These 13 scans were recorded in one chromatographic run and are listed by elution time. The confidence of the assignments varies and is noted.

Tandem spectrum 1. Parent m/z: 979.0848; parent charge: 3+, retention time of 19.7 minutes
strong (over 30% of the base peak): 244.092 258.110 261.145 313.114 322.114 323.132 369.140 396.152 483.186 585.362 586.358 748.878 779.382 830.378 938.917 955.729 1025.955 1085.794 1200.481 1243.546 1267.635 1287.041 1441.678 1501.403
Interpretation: SSTSSSSSSSSSSSSSSSSGTEHEEPDLLK [60%]
Explained peaks: 585.362 y5 | 1243.546 y25 2+ | 938.917 y18 2+ | 1441.678 y13 | 1267.635 y11 | 1025.955 y20 2+ | 1287.041 y26 2+ | 396.152 internal-EHE | 258.110 b3-H2O

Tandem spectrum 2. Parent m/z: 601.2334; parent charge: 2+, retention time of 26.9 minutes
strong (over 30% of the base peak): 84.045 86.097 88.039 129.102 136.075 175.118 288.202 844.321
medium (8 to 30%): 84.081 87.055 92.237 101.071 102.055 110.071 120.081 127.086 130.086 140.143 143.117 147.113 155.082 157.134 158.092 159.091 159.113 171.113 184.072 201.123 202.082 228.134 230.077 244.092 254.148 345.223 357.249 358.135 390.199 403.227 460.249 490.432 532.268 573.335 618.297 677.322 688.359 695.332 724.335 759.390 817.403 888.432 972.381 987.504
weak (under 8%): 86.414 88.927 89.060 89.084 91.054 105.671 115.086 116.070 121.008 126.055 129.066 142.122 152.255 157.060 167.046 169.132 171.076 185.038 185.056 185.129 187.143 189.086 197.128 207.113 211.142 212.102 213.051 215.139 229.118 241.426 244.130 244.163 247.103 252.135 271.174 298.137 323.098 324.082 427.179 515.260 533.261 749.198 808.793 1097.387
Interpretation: NDQC[+45.9877]YEDIR [90%]
Explained peaks: 288.202 y2 | 86.097 L/I immonium | 136.075 Y immonium | 175.118 y1 | 84.045 E-H2O immonium | 844.321 y6 | 88.039 D immonium | 695.332 y5 | 101.071 Q immonium | 230.077 b2 | 87.055 a1 | 532.268 y4 | 102.055 E immonium | 202.082 a2 | 403.227 y3 | 158.092 y1-NH3 | 972.381 y7 | 358.135 b3 | 677.322 y5-H2O | 271.174 y2-NH3 | 213.051 b2-NH3

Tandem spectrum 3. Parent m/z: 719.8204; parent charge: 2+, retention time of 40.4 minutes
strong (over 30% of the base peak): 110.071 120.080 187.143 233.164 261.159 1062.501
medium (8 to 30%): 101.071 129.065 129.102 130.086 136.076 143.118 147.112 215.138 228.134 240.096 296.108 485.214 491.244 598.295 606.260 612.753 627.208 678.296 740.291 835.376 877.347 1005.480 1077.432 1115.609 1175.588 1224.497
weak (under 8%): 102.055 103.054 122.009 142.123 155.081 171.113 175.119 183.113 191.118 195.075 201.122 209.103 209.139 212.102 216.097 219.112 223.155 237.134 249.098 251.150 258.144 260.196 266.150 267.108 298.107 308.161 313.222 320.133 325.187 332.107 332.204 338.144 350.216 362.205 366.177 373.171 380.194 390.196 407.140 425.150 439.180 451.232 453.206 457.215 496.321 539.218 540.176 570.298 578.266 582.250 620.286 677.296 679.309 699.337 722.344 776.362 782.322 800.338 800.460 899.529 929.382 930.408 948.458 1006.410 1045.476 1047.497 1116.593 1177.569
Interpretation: TIFAEHISDEC[+45.9877]K [90%]
Explained peaks: 187.143 a2 | 120.080 F immonium | 233.164 internal-IF-CO | 110.071 H immonium | 261.159 internal-IF | 215.138 b2 | 129.102 y1-H2O | 147.112 y1 | 627.208 y5 | 130.086 y1-NH3 | 1224.497 y10 | 296.108 y2 | 740.291 y6 | 877.347 y7 | 1077.432 y9 | 612.753 y10 2+ | 485.214 internal-FAEH | 102.055 E immonium | 267.108 internal-EH | 251.150 internal-HI | 407.140 y3-H2O | 699.337 b6 | 362.205 b3 | 223.155 internal-HI-CO | 338.144 internal-AEH | 219.112 internal-FA | 249.098 internal-EH-H2O | 439.180 y7 2+ | 191.118 internal-FA-CO | 201.122 internal-IS | 183.113 internal-IS-H2O | 425.150 y3 | 539.218 y9 2+ | 540.176 y4 | 453.206 internal-HISD | 332.107 internal-SDE | 380.194 internal-EHI | 320.133 internal-AEH-H2O

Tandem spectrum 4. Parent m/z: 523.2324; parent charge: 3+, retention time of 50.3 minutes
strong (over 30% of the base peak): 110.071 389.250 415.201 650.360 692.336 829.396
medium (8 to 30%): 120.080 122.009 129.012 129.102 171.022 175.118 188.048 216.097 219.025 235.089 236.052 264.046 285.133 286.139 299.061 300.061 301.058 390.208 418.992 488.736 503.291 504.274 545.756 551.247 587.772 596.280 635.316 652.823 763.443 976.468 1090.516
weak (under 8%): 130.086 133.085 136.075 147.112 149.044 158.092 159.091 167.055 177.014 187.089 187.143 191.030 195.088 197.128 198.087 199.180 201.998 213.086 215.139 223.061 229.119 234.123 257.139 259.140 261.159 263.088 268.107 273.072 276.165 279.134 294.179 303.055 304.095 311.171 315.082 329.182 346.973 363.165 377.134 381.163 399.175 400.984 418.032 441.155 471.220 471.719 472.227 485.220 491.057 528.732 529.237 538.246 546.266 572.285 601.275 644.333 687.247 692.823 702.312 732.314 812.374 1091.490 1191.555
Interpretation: NC[+45.9877]LTNFHGMDLTR [90%]
Explained peaks: 692.336 y6 | 829.396 y7 | 415.201 y7 2+ | 110.071 H immonium | 389.250 y3 | 596.280 y10 2+ | 236.052 a2 | 175.118 y1 | 216.097 internal-TN | 504.274 y4 | 976.468 y8 | 488.736 y8 2+ | 120.080 F immonium | 545.756 y9 2+ | 635.316 y5 | 264.046 b2 | 652.823 y11 2+ | 285.133 internal-FH | 587.772 y10-NH3 2+ | 276.165 y2 | 187.143 internal-LT-CO | 215.139 internal-LT | 263.088 internal-C[+45.9877]L | 257.139 internal-FH-CO | 197.128 internal-LT-H2O | 485.220 y12 3+ | 311.171 internal-LTN-H2O | 158.092 y1-NH3 | 259.140 y2-NH3 | 812.374 y7-NH3 | 304.095 internal-GMD | 399.175 internal-NFH | 198.087 internal-TN-H2O | 441.155 internal-HGMD | 1191.555 y10 | 195.088 internal-HG | 377.134 b3 | 363.165 internal-TNF | 229.119 internal-DL | 329.182 internal-LTN

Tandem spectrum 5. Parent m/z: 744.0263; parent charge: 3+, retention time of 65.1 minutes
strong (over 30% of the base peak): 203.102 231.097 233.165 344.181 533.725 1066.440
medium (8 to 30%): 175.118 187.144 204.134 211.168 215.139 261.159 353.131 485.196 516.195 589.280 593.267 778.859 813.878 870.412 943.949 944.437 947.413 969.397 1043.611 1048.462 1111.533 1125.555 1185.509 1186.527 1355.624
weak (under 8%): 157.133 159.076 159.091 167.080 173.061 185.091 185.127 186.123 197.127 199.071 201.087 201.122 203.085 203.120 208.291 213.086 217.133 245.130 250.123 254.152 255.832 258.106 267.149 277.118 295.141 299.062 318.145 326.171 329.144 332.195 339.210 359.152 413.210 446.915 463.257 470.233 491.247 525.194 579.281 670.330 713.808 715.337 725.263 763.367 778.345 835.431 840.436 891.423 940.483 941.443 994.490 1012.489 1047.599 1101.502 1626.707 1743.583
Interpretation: TELFIAAEGIHTGQFVYC[+45.9877]GK [90%]
Explained peaks: 231.097 b2 | 203.102 a2 | 344.181 b3 | 233.165 internal-LF-CO | 516.195 y4 | 353.131 y3 | 261.159 internal-LF | 204.134 y2 | 1185.509 y10 | 813.878 y15 2+ | 1048.462 y9 | 947.413 y8 | 1355.624 y12 | 943.949 y17 2+ | 593.267 y10 2+ | 870.412 y16 2+ | 329.144 internal-AAEG | 332.195 internal-FIA | 258.106 internal-AEG | 778.345 y14 2+ | 213.086 b2-H2O | 185.127 internal-IA | 491.247 b4 | 463.257 a4 | 326.171 b3-H2O | 157.133 internal-IA-CO | 186.123 y2-H2O | 159.076 internal-TG | 201.087 internal-AE

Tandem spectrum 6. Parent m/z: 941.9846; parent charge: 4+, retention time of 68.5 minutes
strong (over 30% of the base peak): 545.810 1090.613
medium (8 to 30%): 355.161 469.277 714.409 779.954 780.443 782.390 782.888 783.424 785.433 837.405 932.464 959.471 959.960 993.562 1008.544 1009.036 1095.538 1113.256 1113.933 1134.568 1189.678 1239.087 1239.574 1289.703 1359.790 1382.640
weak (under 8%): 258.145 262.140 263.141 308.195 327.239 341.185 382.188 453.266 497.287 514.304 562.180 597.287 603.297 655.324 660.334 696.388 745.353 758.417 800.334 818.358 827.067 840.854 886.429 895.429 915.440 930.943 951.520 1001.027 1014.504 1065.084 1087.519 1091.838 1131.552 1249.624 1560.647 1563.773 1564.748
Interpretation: FPHFATQAIHVGQEPEQWSSQAVVPPISLSTTFK [90%]
Explained peaks: 1090.613 y10 | 545.810 y10 2+ | 959.471 b17 2+ | 782.888 b14 2+ M+1 | 782.390 b14 2+ | 1189.678 y11 | 993.562 y9 | 355.161 internal-QEP | 783.424 y7 | 1359.790 y13 | 1239.087 b22 2+ | 1563.773 b14 | 895.429 b16 2+ | 1087.519 b19-NH3 2+ | 597.287 b16 3+ | 308.195 internal-PPI | 886.429 b16-H2O 2+ | 696.388 y6 | 497.287 y9 2+ | 382.188 b3

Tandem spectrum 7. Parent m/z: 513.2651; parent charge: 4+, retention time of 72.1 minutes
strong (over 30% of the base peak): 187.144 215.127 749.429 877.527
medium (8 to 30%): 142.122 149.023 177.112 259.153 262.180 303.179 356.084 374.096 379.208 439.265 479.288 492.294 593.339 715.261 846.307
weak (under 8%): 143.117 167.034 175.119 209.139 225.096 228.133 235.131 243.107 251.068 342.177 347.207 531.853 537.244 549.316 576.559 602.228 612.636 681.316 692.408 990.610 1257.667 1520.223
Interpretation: TIC[+45.9877]SHVQNMIKGVTLGFR [90%]
Explained peaks: 187.144 a2 | 749.429 y7 | 877.527 y8 | 593.339 y5 | 374.096 internal-C[+45.9877]SH | 356.084 internal-C[+45.9877]SH-H2O | 439.265 y8 2+ | 379.208 y3 | 492.294 y4 | 342.177 internal-VQN | 692.408 y6 | 175.119 y1 | 612.636 y16 3+ | 225.096 internal-SH | 990.610 y9 | 228.133 internal-VQ | 243.107 internal-QN

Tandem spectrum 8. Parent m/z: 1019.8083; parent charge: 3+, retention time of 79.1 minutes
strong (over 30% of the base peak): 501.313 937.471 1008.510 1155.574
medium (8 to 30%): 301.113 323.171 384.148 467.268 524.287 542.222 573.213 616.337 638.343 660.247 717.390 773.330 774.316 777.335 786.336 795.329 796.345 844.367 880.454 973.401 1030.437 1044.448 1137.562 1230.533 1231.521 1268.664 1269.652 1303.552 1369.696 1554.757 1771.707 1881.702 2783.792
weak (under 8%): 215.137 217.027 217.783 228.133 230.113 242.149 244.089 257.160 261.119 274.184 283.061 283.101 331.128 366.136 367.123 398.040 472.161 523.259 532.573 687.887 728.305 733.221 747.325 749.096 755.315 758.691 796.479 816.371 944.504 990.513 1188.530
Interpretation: AEPPQC[+45.9877]TSLAWSADGQTLFAGYTDNLVR [90%]
Explained peaks: 937.471 y8 | 1155.574 y10 | 1008.510 y9 | 501.313 y4 | 717.390 y6 | 1369.696 y12 | 880.454 y7 | 1044.448 b10 | 1268.664 y11 | 973.401 b9 | 573.213 internal-PPQC[+45.9877]T | 616.337 y5 | 1137.562 y10-H2O | 660.247 internal-PPQC[+45.9877]TS | 1230.533 b11 | 323.171 internal-PPQ | 1771.707 b17-H2O | 301.113 internal-DGQ | 990.513 y9-H2O | 523.259 b5 | 228.133 internal-NL | 215.137 internal-TL | 274.184 y2 | 230.113 internal-QT | 257.160 y2-NH3

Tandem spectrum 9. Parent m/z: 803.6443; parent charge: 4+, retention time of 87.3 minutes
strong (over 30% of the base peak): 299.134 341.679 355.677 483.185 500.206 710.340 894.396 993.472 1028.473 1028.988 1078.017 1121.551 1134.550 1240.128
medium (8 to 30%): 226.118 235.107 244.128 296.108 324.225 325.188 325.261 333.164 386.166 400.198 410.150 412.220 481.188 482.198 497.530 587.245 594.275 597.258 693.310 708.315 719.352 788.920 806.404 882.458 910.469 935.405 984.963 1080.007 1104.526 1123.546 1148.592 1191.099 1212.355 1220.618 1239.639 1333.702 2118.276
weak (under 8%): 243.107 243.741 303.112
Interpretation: FSPNSSNPIIVSC[+45.9877]GWDKLVKVWNLANC[+45.9877]K [90%]
Explained peaks: 500.206 internal-PNSSN | 1134.550 y19 2+ | 1028.473 y17 2+ | 1078.017 y18 2+ | 894.396 y7 | 1121.551 y9 | 993.472 y8 | 299.134 internal-SPN | 481.188 y4 | 1220.618 y10 | 708.315 y6 | 597.258 internal-PNSSNP | 410.150 y3 | 910.469 y15 2+ | 412.220 internal-SNPI | 984.963 y16 2+ | 235.107 b2 | 386.166 internal-SPNS | 1239.639 y21 2+ | 1333.702 y11 | 594.275 y5 | 1191.099 y20 2+ | 1104.526 y9-NH3 | 400.198 internal-VWN | 324.225 internal-PII | 788.920 y13 2+ | 296.108 y2 | 325.188 internal-NPI | 244.128 internal-DK

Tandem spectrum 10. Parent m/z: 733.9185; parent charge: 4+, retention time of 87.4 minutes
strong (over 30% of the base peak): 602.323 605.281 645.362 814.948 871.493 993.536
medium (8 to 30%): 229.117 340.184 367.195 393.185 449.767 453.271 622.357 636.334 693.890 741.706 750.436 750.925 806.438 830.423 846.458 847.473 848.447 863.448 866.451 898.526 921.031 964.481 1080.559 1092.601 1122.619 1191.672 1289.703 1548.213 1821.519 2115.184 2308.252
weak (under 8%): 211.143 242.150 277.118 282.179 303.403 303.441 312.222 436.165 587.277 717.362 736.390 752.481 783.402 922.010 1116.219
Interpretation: KAQLVVIAHDVDPIELVVFLPALC[+45.9877]RK [90%]
Explained peaks: 814.948 b15 2+ | 645.362 b12 2+ | 871.493 b16 2+ | 993.536 y8 | 1092.601 y9 | 693.890 b13 2+ | 1289.703 b12 | 921.031 b17 2+ | 750.436 b14 2+ | 846.458 y7 | 367.195 y6 2+ | 340.184 internal-PIE | 636.334 y5 | 1191.672 y10 | 453.271 internal-PIEL | 806.438 b15-NH3 2+ | 211.143 internal-PI | 587.277 internal-PALC[+45.9877]R | 242.150 internal-QL | 282.179 internal-LPA

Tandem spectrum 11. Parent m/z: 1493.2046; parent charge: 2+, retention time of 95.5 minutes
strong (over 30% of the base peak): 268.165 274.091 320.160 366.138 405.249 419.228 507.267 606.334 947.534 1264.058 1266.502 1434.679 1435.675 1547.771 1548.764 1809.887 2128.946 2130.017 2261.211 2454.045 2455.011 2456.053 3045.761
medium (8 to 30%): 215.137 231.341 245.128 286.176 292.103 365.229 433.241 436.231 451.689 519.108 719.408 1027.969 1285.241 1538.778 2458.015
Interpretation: ITAFVPNDGC[+45.9877]LNFIEENDEVLVAGFGR [90%]
Explained peaks: 507.267 y5 | 268.165 b3-H2O | 320.160 internal-TAF | 1435.675 y13 M+1 | 1434.679 y13 | 947.534 y9 | 1548.764 y14 M+1 | 1547.771 y14 | 405.249 a4 | 606.334 y6 | 419.228 internal-TAFV | 436.231 y4 | 215.137 b2 | 286.176 b3 | 433.241 b4 | 719.408 y7

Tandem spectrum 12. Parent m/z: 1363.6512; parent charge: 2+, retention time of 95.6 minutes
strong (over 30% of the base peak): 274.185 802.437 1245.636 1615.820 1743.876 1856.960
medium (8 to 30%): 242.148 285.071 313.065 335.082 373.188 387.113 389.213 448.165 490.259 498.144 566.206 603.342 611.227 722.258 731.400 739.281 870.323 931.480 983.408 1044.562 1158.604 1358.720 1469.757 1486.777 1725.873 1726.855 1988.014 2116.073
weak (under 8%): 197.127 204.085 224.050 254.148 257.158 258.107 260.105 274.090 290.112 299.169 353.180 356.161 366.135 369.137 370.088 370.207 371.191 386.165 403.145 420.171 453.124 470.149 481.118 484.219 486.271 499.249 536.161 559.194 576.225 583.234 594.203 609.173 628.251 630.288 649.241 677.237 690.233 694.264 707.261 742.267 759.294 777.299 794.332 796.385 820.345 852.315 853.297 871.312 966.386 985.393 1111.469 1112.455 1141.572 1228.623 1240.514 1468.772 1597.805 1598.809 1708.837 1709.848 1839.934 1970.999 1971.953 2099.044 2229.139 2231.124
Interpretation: YC[+45.9877]GQLQMIQEQISNLEAQITDVR [90%]
Explained peaks: 274.185 y2 | 1245.636 y11 | 1743.876 y15 | 802.437 y7 | 1856.960 y16 | 1615.820 y14 | 1358.720 y12 | 1486.777 y13 | 1726.855 y15-NH3 | 1988.014 y17 | 931.480 y8 | 335.082 internal-C[+45.9877]GQ | 498.144 b4 | 490.259 y4 | 603.342 y5 | 1158.604 y10 | 1044.562 y9 | 731.400 y6 | 242.148 internal-QL | 373.188 internal-LQM | 313.065 b2 | 611.227 b5 | 285.071 a2 | 448.165 internal-C[+45.9877]GQL | 870.323 b7 | 2116.073 y18 | 1469.757 y13-NH3 | 739.281 b6 | 983.408 b8 | 722.258 b6-NH3 | 1725.873 y15-H2O | 389.213 y3 | 2099.044 y18-NH3 | 583.234 a5 | 853.297 b7-NH3 | 1598.809 y14-H2O M+1 | 353.180 internal-IQE-H2O | 299.169 internal-GQL | 1597.805 y14-H2O | 1111.469 b9 | 257.158 y2-NH3 | 966.386 b8-NH3 | 2229.139 y19 | 1468.772 y13-H2O | 1839.934 y16-NH3 | 852.315 b7-H2O | 260.105 internal-QM | 386.165 internal-QEQ | 370.088 b3 | 1240.514 b10 | 258.107 internal-QE | 594.203 b5-NH3 | 470.149 a4 | 1141.572 y10-NH3 | 486.271 internal-LQMI | 370.207 internal-QLQ | 481.118 b4-NH3 | 371.191 internal-IQE | 499.249 internal-IQEQ

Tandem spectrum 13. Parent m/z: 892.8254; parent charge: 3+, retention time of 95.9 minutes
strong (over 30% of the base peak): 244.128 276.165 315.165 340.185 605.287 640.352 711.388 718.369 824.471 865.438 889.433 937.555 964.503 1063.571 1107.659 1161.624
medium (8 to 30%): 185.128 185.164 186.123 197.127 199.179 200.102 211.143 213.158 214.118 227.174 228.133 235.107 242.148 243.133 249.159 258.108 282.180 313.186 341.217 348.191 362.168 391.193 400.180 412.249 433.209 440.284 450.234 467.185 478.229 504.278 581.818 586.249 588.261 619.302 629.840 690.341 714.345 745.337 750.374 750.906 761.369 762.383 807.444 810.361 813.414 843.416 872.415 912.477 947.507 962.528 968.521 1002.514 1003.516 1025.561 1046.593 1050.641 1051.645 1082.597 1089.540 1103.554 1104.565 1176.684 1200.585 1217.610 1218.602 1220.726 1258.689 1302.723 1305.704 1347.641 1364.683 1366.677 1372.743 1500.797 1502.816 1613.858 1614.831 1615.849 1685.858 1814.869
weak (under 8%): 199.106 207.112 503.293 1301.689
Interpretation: AQLVVIAHDVDPIELVVFLPALC[+45.9877]R [90%]
Explained peaks: 964.503 y8 | 865.438 y7 | 1161.624 b11 | 605.287 y5 | 718.369 y6 | 1063.571 y9 | 340.185 internal-PIE | 313.186 b3 | 629.840 b12 2+ | 1500.797 b14 | 200.102 b2 | 750.906 b14 2+ | 341.217 internal-QLV | 1046.593 b10 | 282.180 internal-LPA | 588.261 y5-NH3 | 440.284 internal-QLVV | 412.249 b4 | 807.444 b15 2+ | 467.185 internal-HDVD | 1613.858 b15 | 1258.689 b12 | 1305.704 y11

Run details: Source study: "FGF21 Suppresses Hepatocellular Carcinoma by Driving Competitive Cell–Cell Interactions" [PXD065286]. Sampled organism(s): Canis lupus familiaris. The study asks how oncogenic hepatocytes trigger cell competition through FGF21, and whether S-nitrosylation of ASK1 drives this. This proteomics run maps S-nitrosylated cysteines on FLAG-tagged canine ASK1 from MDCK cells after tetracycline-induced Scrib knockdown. Experimental condition: strain: MDCK; material: cells; genotype: FLAG-tagged ASK1 stable expression with tetracycline-inducible Scrib shRNA; extract: biotin switch, anti-FLAG immunoprecipitation of ASK1, trypsin digest. Digested with trypsin. Instrument used: Q Exactive.